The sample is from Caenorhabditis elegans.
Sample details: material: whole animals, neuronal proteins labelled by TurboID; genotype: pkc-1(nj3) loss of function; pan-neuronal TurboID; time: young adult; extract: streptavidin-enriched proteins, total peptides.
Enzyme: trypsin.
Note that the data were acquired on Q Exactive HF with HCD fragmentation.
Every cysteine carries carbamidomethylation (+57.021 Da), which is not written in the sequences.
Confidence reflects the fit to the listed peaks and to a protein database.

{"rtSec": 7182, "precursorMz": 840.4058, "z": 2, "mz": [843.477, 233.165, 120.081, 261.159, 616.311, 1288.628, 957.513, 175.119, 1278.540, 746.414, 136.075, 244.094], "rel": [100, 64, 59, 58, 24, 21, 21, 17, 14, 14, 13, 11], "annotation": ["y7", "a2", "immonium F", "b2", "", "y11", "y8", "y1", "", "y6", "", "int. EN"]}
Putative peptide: FLMSDENPPVFLDR
Assignment confidence: 90%
Other possibilities: none
Mods: none
Formula: C76H114N18O23S
Precursor mass error: -3.2 ppm
Matched intensity: 88%
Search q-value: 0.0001
Precursor neutral mass: 1678.797 Da